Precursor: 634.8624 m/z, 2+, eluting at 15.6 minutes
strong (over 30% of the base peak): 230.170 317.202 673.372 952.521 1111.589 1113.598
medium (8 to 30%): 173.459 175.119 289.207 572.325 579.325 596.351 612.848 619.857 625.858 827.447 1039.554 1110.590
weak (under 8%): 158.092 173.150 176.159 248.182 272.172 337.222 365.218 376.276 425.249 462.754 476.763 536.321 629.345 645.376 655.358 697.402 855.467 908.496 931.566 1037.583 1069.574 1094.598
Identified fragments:
158.092  y1-NH3
175.119  y1
230.170  tag ion
289.207  a1
317.202  b1
365.218  internal PGPL
425.249  y4-NH3
476.763  y10^2
572.325  b4
579.325  y6-NH3
596.351  y6
625.858  parent-H2O^2
645.376  a5
655.358  b5-H2O
673.372  b5
697.402  y7
827.447  b7
855.467  y9
952.521  y10
1037.583  b9
1094.598  b10
Ranked matches:
1. [TMT6plex]-SPGTTPGPLGR (confident)
Mods: a TMT 6/10/11-plex tag on the N-terminus | Precursor mass error: +1.2 ppm | Bond coverage: 7 of 10 | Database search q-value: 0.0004 | Protein match: Spermatogenesis-associated protein 31H1 (SPATA31H1, Q68DN1) | Neutral mass: 1267.710 Da | Order taken from the database: G3-T4, P6-G7, P8-L9

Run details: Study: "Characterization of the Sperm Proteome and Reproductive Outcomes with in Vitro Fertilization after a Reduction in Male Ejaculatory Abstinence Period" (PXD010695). Origin (species): Homo sapiens. Recorded for this sample: material: sperm from semen; clinical group: normal. The proteins had been digested by trypsin. Fragmentation: HCD; instrument: Orbitrap Fusion.